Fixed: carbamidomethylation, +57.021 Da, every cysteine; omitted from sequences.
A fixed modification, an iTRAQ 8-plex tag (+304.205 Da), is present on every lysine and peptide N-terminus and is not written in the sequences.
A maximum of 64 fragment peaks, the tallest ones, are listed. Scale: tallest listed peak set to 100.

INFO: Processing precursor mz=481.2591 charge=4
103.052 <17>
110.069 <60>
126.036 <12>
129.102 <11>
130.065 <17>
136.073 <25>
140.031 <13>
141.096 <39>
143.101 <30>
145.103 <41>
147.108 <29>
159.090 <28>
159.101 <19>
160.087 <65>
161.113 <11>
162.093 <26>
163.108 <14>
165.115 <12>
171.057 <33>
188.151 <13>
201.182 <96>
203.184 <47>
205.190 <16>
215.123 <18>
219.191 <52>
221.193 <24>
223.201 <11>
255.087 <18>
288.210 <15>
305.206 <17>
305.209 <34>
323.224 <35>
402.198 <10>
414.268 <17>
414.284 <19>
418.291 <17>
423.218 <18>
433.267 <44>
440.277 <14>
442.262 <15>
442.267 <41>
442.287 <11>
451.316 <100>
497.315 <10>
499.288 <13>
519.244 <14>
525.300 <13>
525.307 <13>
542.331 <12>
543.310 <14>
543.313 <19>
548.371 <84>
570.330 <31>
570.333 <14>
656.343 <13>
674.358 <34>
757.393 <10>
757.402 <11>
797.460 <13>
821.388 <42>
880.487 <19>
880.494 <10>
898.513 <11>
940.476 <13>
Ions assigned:
mz,ion
110.069,H immonium
305.209,tag ion
402.198,b4-H2O^2
414.284,a1
442.267,b1
451.316,y1
519.244,b6-H2O^2
525.307,b2-H2O
543.313,b2
548.371,y2
656.343,b3-H2O
674.358,b3
757.393,b4-CH4SO
821.388,b4
Sequence: HTMM[Oxidation]FSATFPK
Confidence in the match: probable, 95%
Modified residues: oxidation on M4
Molecular formula: C73[13C]14H136N20[15N]2O22S2
Error: +1.1 ppm
Matched intensity: 31%
Cleavages seen: 6 of 10
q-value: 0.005
Order taken from the database: F5-F9

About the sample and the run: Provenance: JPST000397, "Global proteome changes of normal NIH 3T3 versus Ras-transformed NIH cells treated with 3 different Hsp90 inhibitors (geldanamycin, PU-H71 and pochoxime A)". The biological source of the sample is Mus musculus. Experimental condition: material: cultured fibroblast cells; time: 24 h treatment; medium: DMEM with 10% fetal bovine serum; mixed in run: normal NIH-3T3 and Ras-transformed NIH-3T3 cells treated with vehicle (DMSO), geldanamycin, PU-H71 or pochoxime A. Enzyme: trypsin. The peptides were measured on TripleTOF 5600.